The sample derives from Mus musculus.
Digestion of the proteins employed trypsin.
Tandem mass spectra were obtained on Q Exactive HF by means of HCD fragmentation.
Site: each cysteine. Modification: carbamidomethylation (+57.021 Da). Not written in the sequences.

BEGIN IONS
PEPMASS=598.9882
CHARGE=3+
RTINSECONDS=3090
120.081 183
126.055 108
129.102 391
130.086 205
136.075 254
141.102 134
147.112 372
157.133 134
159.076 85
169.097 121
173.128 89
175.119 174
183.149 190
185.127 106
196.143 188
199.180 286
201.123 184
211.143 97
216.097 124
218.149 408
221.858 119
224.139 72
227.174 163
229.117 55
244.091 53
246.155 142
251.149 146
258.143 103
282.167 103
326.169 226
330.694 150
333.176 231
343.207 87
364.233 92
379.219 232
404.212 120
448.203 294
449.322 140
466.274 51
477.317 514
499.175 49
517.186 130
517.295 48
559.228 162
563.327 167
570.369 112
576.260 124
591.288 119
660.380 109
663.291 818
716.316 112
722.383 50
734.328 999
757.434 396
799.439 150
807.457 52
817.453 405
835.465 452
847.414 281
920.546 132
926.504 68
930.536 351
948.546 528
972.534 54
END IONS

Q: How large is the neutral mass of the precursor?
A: The value is 1793.943 Da, the product of (m/z − 1.00728) and 3.

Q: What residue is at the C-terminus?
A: That is lysine (K).

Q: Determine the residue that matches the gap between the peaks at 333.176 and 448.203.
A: The step is 115.027; aspartate (D) has residue mass 115.027 and matches it.

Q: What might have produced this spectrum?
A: LIIHPSSSLLASQDDAK [99%]

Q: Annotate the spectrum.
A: 129.102: y1-H2O, 130.086: y1-NH3, 147.112: y1, 157.133: internal-LA-CO, 159.076: internal-AS, 185.127: internal-LA, 199.180: a2, 201.123: y2-NH3, 216.097: internal-SQ, 218.149: y2, 227.174: b2, 244.091: internal-QD, 251.149: internal-IH, 333.176: y3, 364.233: internal-IIH, 448.203: y4, 449.322: a4, 477.317: b4, 576.260: y5, 663.291: y6, 716.316: y7-H2O, 734.328: y7, 817.453: b8-H2O, 835.465: b8, 847.414: y8, 920.546: a9, 930.536: b9-H2O, 948.546: b9

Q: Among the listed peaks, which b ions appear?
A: b2, b4, b8 and b9.

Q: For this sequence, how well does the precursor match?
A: Expected m/z 598.9914; deviation -5.3 ppm.

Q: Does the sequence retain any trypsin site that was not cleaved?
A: No site was missed.

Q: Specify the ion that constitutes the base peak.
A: It is y7 at m/z 734.328: the last 7 residues (ASQDDAK), charge 1+.